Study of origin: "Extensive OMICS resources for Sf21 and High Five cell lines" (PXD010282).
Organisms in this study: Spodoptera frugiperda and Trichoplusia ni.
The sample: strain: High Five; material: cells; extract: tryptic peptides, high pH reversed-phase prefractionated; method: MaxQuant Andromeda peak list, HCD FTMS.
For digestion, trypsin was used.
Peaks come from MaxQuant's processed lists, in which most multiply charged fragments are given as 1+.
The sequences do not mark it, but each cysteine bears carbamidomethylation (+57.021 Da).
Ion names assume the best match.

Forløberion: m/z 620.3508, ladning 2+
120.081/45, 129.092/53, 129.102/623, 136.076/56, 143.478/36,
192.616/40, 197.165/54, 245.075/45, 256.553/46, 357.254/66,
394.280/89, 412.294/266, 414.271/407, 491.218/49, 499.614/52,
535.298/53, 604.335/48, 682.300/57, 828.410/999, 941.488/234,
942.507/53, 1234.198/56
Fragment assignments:
- 414.271: y4
- 828.410: y8
- 941.488: y9
- 535.298: y10²⁺
- 412.294: b4
- 129.102: y1-H2O
- 394.280: b4-H2O
Best match: GIKLPDSDPAVK
Probability correct: 0.90
Other contenders: none close
Formula: C55H94N14O18
Theoretical neutral mass: 1238.6871 Da
Precursor mass error: -0.0 ppm
Explained intensity: 78%
Bonds covered: 4 of 11
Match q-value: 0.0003
Source protein: 60S ribosomal protein L4 (LOC113508986, A0A7E5X5U8)
Location: 362-373
Order not shown by the fragments: G1-I2, P5-D8, P9-K12